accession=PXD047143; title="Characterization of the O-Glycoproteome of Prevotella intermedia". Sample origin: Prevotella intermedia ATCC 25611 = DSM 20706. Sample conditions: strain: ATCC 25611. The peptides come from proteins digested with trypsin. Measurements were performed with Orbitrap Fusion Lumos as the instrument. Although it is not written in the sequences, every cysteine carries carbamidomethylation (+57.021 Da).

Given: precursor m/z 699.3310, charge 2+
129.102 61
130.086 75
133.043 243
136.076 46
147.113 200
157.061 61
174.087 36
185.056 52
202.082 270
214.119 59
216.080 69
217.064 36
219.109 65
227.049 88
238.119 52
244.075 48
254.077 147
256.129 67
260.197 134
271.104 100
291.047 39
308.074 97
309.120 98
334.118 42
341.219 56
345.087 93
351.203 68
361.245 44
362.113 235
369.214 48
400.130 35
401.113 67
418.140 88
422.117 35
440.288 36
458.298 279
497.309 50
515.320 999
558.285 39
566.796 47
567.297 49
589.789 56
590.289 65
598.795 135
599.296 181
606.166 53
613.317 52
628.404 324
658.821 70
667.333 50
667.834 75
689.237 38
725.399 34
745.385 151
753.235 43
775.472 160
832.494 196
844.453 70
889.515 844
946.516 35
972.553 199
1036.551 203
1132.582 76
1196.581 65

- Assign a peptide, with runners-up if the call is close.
  1. SNCM(+15.99)GGFIGPTIK, confident

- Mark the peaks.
  129.102 y1-H2O, 130.086 y1-NH3, 133.043 imm(C(cam)), 147.113 y1, 174.087 a2, 185.056 b2-NH3, 202.082 b2, 238.119 internal GPT-H2O, 256.129 internal GPT, 260.197 y2, 308.074 internal CM(+15.99), 334.118 a3, 345.087 b3-NH3, 361.245 y3, 362.113 b3, 369.214 internal IGPT, 422.117 internal NCM(+15.99), 440.288 y4-H2O, 458.298 y4, 497.309 y5-H2O, 515.320 y5, 566.796 y11-CH4SO++, 567.297 y11-CH4SO++ M+1, 589.789 y11-H2O++, 590.289 y11-H2O++ M+1, 598.795 y11++, 599.296 y11++ M+1, 606.166 b6-NH3, 628.404 y6, 667.333 parent-CH4SO++, 667.834 parent-CH4SO++ M+1, 753.235 b7-NH3, 775.472 y7, 832.494 y8, 889.515 y9, 972.553 y10-CH4SO, 1036.551 y10, 1132.582 y11-CH4SO, 1196.581 y11

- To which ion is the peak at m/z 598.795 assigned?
  It is y11++ at m/z 598.795: the last 11 residues (CMGGFIGPTIK), charge 2+.

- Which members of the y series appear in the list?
  y1, y2, y3, y4, y5, y6, y7, y8, y9, y10 and y11.

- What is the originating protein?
  Uncharacterized protein (CTM62_04450, A0A2D3M3Q3), residues 48 to 60.